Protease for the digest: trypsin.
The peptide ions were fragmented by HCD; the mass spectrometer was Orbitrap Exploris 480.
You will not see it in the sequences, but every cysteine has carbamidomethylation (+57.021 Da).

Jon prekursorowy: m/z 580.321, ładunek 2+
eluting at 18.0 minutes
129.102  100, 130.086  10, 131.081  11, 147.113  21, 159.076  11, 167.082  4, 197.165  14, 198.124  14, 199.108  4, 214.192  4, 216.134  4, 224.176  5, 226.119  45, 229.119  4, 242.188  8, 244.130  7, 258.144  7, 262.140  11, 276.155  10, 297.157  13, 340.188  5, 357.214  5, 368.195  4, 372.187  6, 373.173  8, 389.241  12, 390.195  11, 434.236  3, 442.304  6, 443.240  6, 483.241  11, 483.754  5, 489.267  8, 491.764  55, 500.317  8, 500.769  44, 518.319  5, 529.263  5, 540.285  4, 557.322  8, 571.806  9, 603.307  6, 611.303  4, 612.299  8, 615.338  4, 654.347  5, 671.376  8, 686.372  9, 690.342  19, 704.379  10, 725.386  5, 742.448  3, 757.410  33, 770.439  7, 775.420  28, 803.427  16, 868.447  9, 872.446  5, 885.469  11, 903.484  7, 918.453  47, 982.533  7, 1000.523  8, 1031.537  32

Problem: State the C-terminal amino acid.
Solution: Lysine, i.e. K.

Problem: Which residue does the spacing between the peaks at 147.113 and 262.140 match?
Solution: Difference 115.027, in line with serine (S) with formylation (residue mass 115.027).

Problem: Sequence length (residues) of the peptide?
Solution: Number of residues: 10.

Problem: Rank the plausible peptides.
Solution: KLDLSNVQS[+27.9949]K (confidence 90%)

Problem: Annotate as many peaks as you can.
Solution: y(1)-H2O = 129.102 | y(8) = 918.453 | y(9) = 1031.537 | y(1) = 147.113 | y(6) = 690.342 | y(7) = 803.427 | y(3) = 390.195 | y(2) = 262.140 | y(1)-NH3 = 130.086 | precursor-NH3 2+ = 571.806 | y(3)-NH3 = 373.173 | b(2) = 242.188 | b(6) = 671.376 | y(4) = 489.267 | b(7) = 770.439 | y(2)-H2O = 244.130 | y(5) = 603.307 | y(3)-H2O = 372.187 | b(2)-H2O = 224.176 | b(3) = 357.214 | b(3)-NH3 = 340.188 | b(6)-NH3 = 654.347 | a(2) = 214.192 | a(7) = 742.448

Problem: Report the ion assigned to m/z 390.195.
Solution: m/z 390.195, ion y(3), the last 3 residues (QSK), charge 1+.

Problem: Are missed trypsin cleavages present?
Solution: 1, C-terminal to K1.

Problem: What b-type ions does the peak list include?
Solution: b2, b3, b6 and b7.

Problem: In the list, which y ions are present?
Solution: y1, y2, y3, y4, y5, y6, y7, y8 and y9.